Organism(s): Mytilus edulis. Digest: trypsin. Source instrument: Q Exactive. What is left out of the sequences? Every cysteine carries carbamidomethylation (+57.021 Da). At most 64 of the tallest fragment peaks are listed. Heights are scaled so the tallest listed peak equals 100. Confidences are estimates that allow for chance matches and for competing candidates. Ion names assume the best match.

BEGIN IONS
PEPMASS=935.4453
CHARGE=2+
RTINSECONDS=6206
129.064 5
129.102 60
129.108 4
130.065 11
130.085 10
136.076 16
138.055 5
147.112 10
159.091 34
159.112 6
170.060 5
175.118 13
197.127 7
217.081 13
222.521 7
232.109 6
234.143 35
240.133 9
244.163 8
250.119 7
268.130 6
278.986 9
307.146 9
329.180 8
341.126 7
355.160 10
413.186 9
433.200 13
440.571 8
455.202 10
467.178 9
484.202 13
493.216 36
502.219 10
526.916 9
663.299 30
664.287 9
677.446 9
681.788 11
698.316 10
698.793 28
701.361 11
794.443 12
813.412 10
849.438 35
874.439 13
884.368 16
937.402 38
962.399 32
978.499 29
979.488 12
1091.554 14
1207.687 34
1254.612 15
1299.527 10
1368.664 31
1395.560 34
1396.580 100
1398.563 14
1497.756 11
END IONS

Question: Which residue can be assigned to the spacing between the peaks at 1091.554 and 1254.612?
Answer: The residue matching the gap of 163.058 is tyrosine (Y), residue mass 163.063.

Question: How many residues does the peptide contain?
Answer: Number of residues: 15.

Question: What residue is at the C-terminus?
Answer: K (lysine).

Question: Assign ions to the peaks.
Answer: 147.11 = y1; 234.14 = y2; 849.44 = y7; 978.50 = y8; 1091.55 = y9; 1254.61 = y10; 1368.66 = y11; 813.41 = y13 2+; 502.22 = b4; 698.32 = b11 2+; 129.10 = y1-H2O; 130.09 = y1-NH3; 355.16 = b3-H2O; 484.20 = b4-H2O; 217.08 = a2; 329.18 = int QIS; 136.08 = imm. Y; 159.09 = imm. W

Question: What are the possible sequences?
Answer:
- DEKENYLESWTQISK | 0.99

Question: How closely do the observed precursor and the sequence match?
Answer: Compared with the calculated m/z (935.4469), the error amounts to -1.7 ppm.

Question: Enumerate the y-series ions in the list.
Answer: y1, y2, y7, y8, y9, y10, y11 and y13.

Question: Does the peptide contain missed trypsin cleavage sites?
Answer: No cut occurred after K3, so the count is 1.

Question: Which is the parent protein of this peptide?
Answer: Letm1 RBD domain-containing protein (MEDL_48394, A0A8S3TZA9), residues 296 to 310.